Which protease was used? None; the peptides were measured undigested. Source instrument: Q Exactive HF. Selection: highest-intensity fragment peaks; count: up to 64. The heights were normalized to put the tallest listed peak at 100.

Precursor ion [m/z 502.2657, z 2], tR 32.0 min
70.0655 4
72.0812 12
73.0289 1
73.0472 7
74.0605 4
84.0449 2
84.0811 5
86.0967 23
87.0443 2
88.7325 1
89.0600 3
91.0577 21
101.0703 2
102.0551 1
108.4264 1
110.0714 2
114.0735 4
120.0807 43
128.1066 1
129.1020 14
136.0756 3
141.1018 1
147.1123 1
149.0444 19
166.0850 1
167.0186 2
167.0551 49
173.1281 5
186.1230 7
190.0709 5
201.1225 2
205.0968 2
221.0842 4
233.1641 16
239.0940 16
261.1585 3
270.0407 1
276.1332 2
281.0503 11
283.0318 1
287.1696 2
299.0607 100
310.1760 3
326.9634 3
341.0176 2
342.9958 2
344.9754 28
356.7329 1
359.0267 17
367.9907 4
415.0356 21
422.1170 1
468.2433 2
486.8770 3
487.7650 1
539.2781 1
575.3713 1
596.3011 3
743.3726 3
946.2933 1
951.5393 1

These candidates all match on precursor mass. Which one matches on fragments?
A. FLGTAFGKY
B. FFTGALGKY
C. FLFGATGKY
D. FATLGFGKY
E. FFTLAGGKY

Candidate C. Matching b and y ions: 3 for A, 1 for B, 6 for C, 1 for D and 1 for E.

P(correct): 98%
Identified fragments: imm T at 74.0605 | imm K-NH3 at 84.0811 | imm L/I at 86.0967 | imm F at 120.0807 | imm Y at 136.0756 | a2 at 233.1641 | b2 at 261.1585 | y2 at 310.1760 | y4 at 468.2433 | y5 at 539.2781 | y6 at 596.3011 | y7 at 743.3726